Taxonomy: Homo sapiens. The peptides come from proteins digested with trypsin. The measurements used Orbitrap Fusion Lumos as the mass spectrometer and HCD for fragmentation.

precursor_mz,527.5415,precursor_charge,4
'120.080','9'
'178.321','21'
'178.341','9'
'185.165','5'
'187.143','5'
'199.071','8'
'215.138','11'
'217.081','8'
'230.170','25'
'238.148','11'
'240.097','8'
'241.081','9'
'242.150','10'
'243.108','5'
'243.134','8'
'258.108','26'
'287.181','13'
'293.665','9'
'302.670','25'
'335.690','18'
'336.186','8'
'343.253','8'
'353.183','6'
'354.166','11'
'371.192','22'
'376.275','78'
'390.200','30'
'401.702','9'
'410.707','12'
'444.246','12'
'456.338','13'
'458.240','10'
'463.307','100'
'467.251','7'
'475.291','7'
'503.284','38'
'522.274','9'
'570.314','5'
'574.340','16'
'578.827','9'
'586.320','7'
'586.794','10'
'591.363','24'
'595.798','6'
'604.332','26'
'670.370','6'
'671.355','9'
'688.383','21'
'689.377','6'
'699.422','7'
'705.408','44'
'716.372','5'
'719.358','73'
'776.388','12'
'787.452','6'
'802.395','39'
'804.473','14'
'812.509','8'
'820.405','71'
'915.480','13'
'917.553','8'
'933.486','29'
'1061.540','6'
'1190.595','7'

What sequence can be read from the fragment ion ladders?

The precursor ion (m/z 527.5415, charge 4+) has a neutral mass of 2106.137 Da.

y series, read from the C-terminus, beginning at water plus a proton (19.018):
y1 376.275: +357.257 = K(+229.16)
y2 463.307: +87.032 = S
y3 591.363: +128.056 = Q
y4 705.408: +114.045 = N
y5 804.473: +99.065 = V
y6 917.553: +113.080 = L/I
Going from the last y ion to the whole peptide (MH+): 1189.59 = an unresolved gap

Starting from a proton (1.007), the b series reads from the N-terminus:
b1 390.200: +389.193 = C(+57.02) with the terminal +229.16
b2 503.284: +113.084 = L/I
b3 604.332: +101.048 = T
b4 719.358: +115.026 = D
b5 820.405: +101.047 = T
b6 933.486: +113.081 = L/I
b7 1061.540: +128.054 = Q
b8 1190.595: +129.055 = E

[TMT6plex]-C[Carbamidomethyl]ITDTLQELVNQSK[TMT6plex], calculated mass 2106.140 Da, is the peptide that was matched. Caveat: nothing in these steps tells L from I.

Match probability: 0.99
Annotated peaks:
187.143,IT-CO internal
199.071,TD-H2O internal
215.138,IT internal
217.081,TD internal
230.170,whole tag
240.097,QE-H2O internal
242.150,LQ internal
243.108,NQ internal
243.134,EL internal
258.108,QE internal
287.181,y3-H2O++
353.183,LQE-H2O internal
371.192,LQE internal
376.275,y1
390.200,b1
463.307,y2
475.291,a2
503.284,b2
574.340,y3-NH3
578.827,y8-H2O++
586.320,b3-H2O
591.363,y3
604.332,b3
688.383,y4-NH3
705.408,y4
719.358,b4
787.452,y5-NH3
802.395,b5-H2O
804.473,y5
820.405,b5
915.480,b6-H2O
917.553,y6
933.486,b6
1061.540,b7
1190.595,b8